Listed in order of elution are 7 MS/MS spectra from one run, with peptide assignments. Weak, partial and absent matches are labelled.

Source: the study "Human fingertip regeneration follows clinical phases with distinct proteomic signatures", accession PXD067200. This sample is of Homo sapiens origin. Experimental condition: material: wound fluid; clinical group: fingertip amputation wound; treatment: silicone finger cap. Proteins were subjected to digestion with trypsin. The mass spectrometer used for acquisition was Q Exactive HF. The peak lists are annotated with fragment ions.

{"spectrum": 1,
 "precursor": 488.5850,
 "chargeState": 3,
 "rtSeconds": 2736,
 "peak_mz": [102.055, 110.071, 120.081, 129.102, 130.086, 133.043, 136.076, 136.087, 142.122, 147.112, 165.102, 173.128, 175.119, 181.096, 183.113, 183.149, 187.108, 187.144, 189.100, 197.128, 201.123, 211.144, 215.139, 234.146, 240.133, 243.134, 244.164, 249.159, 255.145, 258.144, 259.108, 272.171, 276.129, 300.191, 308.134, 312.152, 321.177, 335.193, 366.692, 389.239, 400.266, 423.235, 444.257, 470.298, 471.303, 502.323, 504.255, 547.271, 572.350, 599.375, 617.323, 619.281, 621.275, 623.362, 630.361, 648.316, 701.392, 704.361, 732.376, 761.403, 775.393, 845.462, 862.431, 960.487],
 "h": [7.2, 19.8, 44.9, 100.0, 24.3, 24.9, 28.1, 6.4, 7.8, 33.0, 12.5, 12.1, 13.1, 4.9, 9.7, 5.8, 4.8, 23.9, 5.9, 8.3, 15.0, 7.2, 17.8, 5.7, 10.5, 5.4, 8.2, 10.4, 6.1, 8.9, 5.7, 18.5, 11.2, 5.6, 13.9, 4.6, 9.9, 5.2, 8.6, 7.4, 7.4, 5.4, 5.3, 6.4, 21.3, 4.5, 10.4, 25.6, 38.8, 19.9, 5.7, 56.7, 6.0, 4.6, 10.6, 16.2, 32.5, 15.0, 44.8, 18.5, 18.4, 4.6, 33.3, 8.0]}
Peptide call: unidentified

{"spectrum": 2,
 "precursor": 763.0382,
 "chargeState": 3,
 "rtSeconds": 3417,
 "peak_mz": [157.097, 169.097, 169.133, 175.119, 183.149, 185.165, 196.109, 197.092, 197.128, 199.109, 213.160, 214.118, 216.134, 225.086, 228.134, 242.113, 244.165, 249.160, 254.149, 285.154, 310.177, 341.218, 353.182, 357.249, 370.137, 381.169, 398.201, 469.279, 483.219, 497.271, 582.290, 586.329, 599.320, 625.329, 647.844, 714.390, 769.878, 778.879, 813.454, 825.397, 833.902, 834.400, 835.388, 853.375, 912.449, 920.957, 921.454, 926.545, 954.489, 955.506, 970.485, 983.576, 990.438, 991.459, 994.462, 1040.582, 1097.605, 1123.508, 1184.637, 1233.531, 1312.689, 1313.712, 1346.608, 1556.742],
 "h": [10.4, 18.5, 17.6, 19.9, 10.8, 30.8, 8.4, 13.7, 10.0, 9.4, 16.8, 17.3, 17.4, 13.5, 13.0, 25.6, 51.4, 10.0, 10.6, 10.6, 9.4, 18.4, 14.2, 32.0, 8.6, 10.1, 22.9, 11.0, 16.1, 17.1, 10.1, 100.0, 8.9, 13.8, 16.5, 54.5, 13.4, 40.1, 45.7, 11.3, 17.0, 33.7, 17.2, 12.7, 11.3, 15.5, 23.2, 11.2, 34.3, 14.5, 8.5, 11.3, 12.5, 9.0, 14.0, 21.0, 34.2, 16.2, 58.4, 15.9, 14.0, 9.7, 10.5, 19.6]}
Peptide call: none found

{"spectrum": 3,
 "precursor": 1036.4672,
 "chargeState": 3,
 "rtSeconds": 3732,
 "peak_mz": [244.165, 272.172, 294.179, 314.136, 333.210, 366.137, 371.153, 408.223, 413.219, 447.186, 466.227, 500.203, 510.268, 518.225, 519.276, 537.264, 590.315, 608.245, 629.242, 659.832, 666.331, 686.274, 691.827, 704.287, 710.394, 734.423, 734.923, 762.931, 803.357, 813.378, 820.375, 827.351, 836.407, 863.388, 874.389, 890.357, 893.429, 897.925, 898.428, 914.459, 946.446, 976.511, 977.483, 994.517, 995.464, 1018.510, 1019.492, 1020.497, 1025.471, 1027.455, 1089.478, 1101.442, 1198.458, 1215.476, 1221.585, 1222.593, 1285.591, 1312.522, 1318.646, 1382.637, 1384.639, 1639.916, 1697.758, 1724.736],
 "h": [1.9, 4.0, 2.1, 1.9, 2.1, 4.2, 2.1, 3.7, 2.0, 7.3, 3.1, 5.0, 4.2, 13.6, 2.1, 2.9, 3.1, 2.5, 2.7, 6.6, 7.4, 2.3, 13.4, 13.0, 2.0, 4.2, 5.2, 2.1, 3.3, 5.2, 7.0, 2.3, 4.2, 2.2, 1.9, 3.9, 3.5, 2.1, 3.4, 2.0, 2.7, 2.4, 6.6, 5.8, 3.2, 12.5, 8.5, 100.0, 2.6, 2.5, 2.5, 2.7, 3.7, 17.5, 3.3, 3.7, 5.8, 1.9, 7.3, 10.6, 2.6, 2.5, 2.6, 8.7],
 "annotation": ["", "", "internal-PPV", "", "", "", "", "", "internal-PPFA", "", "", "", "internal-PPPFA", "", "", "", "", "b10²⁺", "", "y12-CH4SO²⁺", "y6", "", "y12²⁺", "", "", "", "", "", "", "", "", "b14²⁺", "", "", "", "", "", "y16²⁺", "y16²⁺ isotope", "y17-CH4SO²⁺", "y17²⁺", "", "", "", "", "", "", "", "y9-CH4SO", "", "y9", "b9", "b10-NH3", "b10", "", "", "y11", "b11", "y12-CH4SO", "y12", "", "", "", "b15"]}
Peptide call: GEFYSENHHNPPPFAPPVM(ox)EFPAAHDR selected as M+1 (confidence 0.90)
Theoretical neutral mass: 3105.3828 Da; Intensity explained: 29%; Bond coverage: 8 of 26; Taxon: Homo sapiens

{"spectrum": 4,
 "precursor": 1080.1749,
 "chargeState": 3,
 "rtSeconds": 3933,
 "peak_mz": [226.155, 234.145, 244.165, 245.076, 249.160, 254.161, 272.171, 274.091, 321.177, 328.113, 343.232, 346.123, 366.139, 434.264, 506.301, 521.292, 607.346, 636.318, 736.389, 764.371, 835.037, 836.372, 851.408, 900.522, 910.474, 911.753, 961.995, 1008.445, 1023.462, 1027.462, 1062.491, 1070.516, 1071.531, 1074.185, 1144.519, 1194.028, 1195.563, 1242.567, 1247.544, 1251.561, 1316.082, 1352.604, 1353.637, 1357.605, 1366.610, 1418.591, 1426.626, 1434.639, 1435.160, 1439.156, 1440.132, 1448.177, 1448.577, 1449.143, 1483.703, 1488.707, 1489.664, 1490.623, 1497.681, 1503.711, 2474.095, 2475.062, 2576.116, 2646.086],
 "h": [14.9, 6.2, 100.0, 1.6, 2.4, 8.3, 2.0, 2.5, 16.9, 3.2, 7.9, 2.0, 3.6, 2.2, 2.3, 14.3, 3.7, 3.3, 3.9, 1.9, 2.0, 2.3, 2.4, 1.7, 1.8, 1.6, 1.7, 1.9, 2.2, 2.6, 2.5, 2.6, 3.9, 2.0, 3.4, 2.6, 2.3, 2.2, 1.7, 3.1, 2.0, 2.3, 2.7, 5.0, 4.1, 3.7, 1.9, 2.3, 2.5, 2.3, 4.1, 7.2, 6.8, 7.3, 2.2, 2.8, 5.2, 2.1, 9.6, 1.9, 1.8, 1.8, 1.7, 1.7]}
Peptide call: not identified

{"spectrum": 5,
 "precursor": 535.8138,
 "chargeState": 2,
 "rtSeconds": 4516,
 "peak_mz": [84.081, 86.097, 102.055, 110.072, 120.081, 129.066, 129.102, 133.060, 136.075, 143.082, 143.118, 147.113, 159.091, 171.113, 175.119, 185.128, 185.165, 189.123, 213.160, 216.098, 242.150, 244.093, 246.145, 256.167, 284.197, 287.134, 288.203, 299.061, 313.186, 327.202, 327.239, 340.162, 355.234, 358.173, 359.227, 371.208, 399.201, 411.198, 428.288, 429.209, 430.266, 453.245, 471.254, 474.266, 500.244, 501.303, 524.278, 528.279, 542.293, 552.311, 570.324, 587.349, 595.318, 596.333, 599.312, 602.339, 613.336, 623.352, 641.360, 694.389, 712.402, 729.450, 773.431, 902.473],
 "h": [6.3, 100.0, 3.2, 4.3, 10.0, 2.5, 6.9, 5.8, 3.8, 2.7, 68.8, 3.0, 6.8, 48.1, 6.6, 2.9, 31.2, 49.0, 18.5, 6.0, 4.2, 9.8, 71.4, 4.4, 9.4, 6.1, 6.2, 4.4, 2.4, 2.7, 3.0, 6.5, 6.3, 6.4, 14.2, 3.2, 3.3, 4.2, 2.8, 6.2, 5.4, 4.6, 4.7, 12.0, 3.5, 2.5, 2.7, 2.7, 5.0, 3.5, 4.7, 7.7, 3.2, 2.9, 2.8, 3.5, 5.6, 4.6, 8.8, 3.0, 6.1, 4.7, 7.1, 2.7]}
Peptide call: no reliable match

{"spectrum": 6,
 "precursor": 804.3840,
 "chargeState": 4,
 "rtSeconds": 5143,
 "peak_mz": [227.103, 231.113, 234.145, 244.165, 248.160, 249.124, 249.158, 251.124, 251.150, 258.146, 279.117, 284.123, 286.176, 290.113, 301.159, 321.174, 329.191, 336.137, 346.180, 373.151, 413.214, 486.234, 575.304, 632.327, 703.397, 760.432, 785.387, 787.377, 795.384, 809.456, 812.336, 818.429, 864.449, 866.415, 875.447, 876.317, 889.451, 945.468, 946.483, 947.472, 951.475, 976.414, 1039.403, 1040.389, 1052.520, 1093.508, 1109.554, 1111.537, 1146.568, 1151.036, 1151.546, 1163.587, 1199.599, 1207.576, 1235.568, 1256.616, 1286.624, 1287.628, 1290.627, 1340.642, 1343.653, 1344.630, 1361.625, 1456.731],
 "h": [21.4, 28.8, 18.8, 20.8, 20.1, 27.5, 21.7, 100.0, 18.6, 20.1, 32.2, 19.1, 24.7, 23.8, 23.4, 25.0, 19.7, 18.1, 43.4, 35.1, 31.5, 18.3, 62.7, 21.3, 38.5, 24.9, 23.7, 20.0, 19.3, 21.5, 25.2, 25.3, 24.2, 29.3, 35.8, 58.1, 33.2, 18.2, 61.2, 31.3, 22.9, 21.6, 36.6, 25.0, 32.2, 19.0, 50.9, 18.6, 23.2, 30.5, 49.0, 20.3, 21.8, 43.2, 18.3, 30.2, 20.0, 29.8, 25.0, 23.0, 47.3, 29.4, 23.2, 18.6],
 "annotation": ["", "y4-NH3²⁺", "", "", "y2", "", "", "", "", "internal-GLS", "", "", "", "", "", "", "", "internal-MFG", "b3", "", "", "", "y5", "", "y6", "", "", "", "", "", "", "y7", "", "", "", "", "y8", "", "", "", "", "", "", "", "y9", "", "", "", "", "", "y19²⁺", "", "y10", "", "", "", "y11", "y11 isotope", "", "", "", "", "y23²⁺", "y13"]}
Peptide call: TLMFGSYLDDEK(cm)NWGLSFYADKPETTK (confidence 0.35)

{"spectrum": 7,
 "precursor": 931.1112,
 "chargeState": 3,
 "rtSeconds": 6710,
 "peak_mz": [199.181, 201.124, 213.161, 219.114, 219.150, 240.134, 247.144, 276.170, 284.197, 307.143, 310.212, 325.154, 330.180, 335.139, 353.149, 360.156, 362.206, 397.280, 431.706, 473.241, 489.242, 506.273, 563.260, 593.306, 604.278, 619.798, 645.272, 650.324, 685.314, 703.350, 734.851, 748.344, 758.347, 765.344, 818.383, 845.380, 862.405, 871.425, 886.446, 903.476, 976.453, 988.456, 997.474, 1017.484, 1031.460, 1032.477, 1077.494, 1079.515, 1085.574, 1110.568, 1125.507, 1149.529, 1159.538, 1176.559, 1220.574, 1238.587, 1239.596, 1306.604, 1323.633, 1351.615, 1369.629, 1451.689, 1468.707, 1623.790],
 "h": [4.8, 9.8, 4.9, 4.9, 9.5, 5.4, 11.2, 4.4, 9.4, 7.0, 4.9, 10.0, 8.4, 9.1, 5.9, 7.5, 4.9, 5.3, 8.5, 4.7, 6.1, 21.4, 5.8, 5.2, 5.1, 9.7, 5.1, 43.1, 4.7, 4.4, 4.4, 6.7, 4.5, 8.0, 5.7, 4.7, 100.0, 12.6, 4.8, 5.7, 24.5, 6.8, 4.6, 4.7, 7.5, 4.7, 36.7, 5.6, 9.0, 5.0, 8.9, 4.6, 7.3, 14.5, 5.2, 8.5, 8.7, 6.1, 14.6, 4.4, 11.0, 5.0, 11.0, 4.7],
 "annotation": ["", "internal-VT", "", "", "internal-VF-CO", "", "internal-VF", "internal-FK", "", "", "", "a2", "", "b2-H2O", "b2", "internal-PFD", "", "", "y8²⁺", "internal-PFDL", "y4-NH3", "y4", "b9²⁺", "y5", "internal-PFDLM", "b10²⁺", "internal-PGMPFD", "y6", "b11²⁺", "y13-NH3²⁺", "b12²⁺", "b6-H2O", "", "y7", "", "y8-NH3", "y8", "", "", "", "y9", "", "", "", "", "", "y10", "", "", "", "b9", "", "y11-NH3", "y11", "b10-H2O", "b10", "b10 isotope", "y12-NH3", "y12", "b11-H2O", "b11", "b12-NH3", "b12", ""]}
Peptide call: (ac)-YFKPGMPFDLMVFVTNPDGSPAYR (confidence 0.55)